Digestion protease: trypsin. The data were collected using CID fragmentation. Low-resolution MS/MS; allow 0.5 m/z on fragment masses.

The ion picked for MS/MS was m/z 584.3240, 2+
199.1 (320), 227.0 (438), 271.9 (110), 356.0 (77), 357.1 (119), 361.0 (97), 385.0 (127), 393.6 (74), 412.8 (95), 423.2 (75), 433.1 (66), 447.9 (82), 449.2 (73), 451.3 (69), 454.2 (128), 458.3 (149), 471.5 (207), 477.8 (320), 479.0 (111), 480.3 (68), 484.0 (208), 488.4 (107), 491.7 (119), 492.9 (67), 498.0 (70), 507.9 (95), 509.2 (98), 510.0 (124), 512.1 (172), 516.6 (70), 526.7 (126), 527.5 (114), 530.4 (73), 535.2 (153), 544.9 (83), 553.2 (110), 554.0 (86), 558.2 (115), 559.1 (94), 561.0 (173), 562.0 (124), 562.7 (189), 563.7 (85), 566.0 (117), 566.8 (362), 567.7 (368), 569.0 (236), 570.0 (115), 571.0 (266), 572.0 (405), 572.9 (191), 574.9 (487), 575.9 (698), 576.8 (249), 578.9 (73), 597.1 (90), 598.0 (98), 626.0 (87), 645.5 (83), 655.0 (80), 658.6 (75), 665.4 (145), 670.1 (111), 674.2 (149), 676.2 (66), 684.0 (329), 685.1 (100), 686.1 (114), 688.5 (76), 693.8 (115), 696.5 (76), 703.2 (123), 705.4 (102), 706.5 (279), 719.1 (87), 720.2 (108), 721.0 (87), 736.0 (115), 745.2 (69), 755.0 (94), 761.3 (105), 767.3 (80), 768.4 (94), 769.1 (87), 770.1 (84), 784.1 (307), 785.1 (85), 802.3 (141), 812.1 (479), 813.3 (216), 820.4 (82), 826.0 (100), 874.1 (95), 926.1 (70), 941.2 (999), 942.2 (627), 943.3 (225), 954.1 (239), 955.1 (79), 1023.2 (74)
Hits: {"LIEGALNYFK": 0.99}
Mods: none | Chemical formula: C56H86N12O15 | Monoisotopic mass: 1166.6336 Da | Mass error: -0.1 ppm | Explained intensity: 36% | Precursor neutral mass: 1166.633 Da | Order taken from the database: N7-Y8, F9-K10
Marked peaks: 199.1 a2, 227.0 b2, 356.0 b3, 385.0 a4, 412.8 b4, 484.0 b5, 571.0 y4, 574.9 p-18^2, 575.9 p-17^2, 578.9 b6-18, 597.1 b6, 684.0 y5, 685.1 y5 13C, 755.0 y6, 812.1 y7, 813.3 y7 13C, 874.1 b8, 941.2 y8, 942.2 y8 13C